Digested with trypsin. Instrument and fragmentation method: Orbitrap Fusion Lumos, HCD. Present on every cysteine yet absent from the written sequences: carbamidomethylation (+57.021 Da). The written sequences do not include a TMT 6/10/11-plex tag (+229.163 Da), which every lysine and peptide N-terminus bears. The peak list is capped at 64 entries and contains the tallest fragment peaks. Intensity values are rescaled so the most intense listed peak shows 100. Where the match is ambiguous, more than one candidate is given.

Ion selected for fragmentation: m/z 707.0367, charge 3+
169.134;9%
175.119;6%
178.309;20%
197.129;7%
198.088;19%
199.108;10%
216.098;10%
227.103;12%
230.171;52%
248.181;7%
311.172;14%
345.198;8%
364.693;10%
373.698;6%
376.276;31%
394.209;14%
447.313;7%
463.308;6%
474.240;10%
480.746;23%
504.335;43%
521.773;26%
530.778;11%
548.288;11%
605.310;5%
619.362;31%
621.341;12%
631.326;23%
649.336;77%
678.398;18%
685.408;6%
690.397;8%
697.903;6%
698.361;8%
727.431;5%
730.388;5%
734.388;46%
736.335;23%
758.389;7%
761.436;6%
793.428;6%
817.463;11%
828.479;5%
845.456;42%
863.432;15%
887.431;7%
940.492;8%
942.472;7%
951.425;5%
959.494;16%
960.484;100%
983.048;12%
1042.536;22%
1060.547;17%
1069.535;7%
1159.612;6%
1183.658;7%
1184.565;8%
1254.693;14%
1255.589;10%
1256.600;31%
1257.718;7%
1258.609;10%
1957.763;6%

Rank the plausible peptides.
SGSSTPVNTVPEN(deam)DGAK
ID confidence: confident, 99%

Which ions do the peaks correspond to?
m/z 169.134: int. PV-CO
m/z 197.129: int. PV
m/z 198.088: int. NT-H2O
m/z 199.108: int. TP
m/z 216.098: int. NT
m/z 227.103: int. PE
m/z 230.171: whole tag
m/z 311.172: int. PVN
m/z 376.276: y1
m/z 447.313: y2
m/z 480.746: y7++
m/z 504.335: y3
m/z 548.288: b4
m/z 619.362: y4
m/z 621.341: a5
m/z 631.326: b5-H2O
m/z 649.336: b5
m/z 734.388: y5
m/z 817.463: a7
m/z 845.456: b7
m/z 863.432: y6
m/z 942.472: b8-NH3
m/z 959.494: b8
m/z 960.484: y7
m/z 1042.536: b9-H2O
m/z 1060.547: b9
m/z 1159.612: b10

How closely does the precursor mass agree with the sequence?
Calculated m/z 707.0355 implies an error of +1.7 ppm.